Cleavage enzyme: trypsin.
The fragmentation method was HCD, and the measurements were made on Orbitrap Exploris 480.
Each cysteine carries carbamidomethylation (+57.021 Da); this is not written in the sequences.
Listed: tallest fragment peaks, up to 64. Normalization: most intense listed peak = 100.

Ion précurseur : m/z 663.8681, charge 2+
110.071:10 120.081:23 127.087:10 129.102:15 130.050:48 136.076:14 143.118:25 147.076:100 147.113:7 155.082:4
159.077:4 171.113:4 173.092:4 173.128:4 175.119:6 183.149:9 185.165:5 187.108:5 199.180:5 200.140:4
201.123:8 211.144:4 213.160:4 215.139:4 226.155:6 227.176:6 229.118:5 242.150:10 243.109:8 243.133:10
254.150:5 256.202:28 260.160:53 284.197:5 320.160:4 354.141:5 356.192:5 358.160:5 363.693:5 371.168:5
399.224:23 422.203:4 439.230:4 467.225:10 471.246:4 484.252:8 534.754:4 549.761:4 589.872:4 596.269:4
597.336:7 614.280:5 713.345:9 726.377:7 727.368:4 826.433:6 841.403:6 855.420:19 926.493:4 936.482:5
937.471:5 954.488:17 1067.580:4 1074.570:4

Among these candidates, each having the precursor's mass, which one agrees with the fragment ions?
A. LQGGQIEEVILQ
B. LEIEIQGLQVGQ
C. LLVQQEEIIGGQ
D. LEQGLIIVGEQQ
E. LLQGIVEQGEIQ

(A)

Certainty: 0.99
Explained peaks:
130.050 → y1-17
147.076 → y1
185.165 → internal-VI-28
199.180 → internal-IL-28
201.123 → internal-EV-28
213.160 → internal-VI
227.176 → internal-IL
229.118 → internal-EV
242.150 → b2
243.109 → internal-QGG
243.133 → y2-17
260.160 → y2
356.192 → b4
358.160 → internal-EEV
371.168 → internal-QGGQ
467.225 → b5-17
471.246 → internal-IEEV
484.252 → b5
597.336 → b6
726.377 → b7
855.420 → b8
926.493 → a9
936.482 → b9-18
954.488 → b9
1067.580 → b10